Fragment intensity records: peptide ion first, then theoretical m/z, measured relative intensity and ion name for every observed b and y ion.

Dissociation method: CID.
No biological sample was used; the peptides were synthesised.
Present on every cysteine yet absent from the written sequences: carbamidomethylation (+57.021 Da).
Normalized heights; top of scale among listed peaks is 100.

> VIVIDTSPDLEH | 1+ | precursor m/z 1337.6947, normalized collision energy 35
398.203, 5 (y3)
425.312, 3 (b4)
513.230, 4 (y4)
540.339, 5 (b5)
610.283, 100 (y5)
641.387, 9 (b6)
697.315, 33 (y6)
728.419, 13 (b7)
798.363, 75 (y7)
825.472, 3 (b8)
913.390, 43 (y8)
940.499, 14 (b9)
1026.474, 33 (y9)
1053.583, 17 (b10)
1125.542, 35 (y10)
1182.625, 29 (b11)
1238.626, 3 (y11)

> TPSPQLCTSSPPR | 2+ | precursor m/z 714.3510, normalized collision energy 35
199.108, 1 (b2)
272.172, 3 (y2)
286.140, 6 (b3)
369.224, 42 (y3)
383.193, 1 (b4)
456.257, 17 (y4)
459.229, 1 (y8^2)
511.251, 4 (b5)
523.258, 5 (y9^2)
543.289, 22 (y5)
571.785, 100 (y10^2)
615.301, 86 (y11^2)
624.335, 10 (b6)
644.336, 26 (y6)
663.827, 26 (y12^2)
784.366, 5 (b7)
804.367, 58 (y7)
885.413, 4 (b8)
917.451, 43 (y8)
972.445, 3 (b9)
1045.510, 10 (y9)
1059.478, 12 (b10)
1142.562, 67 (y10)
1156.530, 1 (b11)
1229.594, 25 (y11)
1253.583, 1 (b12)
1326.647, 1 (y12)

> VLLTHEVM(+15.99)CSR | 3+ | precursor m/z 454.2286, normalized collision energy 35
175.119, 1 (y1)
213.160, 10 (b2)
262.151, 1 (y2)
285.112, 1 (y4^2)
326.244, 1 (b3)
334.646, 1 (y5^2)
347.200, 1 (b6^2)
396.734, 1 (b7^2)
399.168, 1 (y6^2)
422.182, 3 (y3)
427.292, 1 (b4)
467.697, 3 (y7^2)
470.252, 1 (b8^2)
518.221, 7 (y8^2)
550.267, 1 (b9^2)
564.350, 1 (b5)
569.217, 1 (y4)
574.763, 100 (y9^2)
593.783, 1 (b10^2)
631.305, 11 (y10^2)
668.285, 1 (y5)
693.393, 1 (b6)
792.461, 1 (b7)
797.328, 1 (y6)
934.387, 1 (y7)
939.497, 1 (b8)

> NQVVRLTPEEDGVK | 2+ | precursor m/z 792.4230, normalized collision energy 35
243.109, 3 (b2)
246.181, 1 (y2)
303.203, 50 (y3)
342.177, 10 (b3)
387.187, 1 (y7^2)
406.243, 2 (b7^2)
418.230, 21 (y4)
441.246, 5 (b4)
494.253, 2 (y9^2)
519.291, 3 (b9^2)
547.272, 21 (y5)
572.304, 4 (y10^2)
597.347, 14 (b5)
621.838, 3 (y11^2)
641.325, 2 (b11^2)
669.836, 17 (b12^2)
671.372, 8 (y12^2)
676.315, 6 (y6)
710.431, 22 (b6)
719.370, 16 (b13^2)
735.402, 7 (y13^2)
773.368, 71 (y7)
811.478, 82 (b7)
874.415, 15 (y8)
908.531, 1 (b8)
987.499, 10 (y9)
1037.574, 42 (b9)
1143.600, 6 (y10)
1166.616, 37 (b10)
1242.669, 7 (y11)
1281.643, 100 (b11)
1338.665, 18 (b12)
1341.737, 9 (y12)
1437.733, 40 (b13)

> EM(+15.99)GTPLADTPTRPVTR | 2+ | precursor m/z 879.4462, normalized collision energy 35
276.167, 1 (y2)
334.107, 1 (b3)
375.235, 1 (y3)
435.154, 2 (b4)
464.272, 43 (y8^2)
472.288, 13 (y4)
532.207, 1 (b5)
557.304, 1 (y10^2)
628.389, 3 (y5)
645.291, 1 (b6)
662.373, 13 (y12^2)
692.332, 1 (b13^2)
716.328, 3 (b7)
729.437, 12 (y6)
741.407, 14 (y14^2)
741.867, 9 (b14^2)
792.390, 3 (b15^2)
826.489, 48 (y7)
831.355, 26 (b8)
927.537, 100 (y8)
932.403, 1 (b9)
1029.456, 1 (b10)
1042.564, 3 (y9)
1113.601, 4 (y10)
1130.503, 1 (b11)
1286.604, 6 (b12)
1323.738, 1 (y12)
1481.807, 1 (y14)
1482.726, 1 (b14)
1583.773, 6 (b15)